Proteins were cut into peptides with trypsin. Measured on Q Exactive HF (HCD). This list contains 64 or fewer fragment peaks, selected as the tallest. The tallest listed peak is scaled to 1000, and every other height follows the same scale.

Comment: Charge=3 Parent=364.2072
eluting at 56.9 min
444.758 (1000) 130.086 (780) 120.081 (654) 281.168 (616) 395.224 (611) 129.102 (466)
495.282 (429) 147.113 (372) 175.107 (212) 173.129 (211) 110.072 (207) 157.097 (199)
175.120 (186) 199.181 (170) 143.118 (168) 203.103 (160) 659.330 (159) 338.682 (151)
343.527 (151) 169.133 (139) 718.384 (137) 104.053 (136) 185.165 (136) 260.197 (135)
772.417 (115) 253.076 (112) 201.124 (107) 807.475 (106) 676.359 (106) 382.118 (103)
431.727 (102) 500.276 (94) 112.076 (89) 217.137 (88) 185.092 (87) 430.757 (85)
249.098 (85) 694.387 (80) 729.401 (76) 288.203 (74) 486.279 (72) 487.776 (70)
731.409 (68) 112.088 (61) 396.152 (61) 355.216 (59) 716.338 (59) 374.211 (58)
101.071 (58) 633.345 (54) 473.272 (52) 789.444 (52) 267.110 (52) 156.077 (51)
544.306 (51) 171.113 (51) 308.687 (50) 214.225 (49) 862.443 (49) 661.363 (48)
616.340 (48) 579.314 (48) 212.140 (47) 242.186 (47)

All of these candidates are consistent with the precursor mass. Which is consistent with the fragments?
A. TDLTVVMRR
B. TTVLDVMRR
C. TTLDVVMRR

B: TTVLDVMRR. Compare the matched b and y ions: 3 for A, 9 for B and 5 for C.

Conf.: secure
Explained peaks:
Imm-M: 104.053
Imm-R-NH3: 112.088
a2+: 175.107
y1+: 175.120
b2-H2O+: 185.092
b2+: 203.103
y4++: 281.168
y5++: 338.682
y6++: 395.224
y7++: 444.758
y8-H2O++: 486.279
y8++: 495.282
y4-NH3+: 544.306
y5-NH3+: 659.330
y5+: 676.359
y6-NH3+: 772.417
y6+: 789.444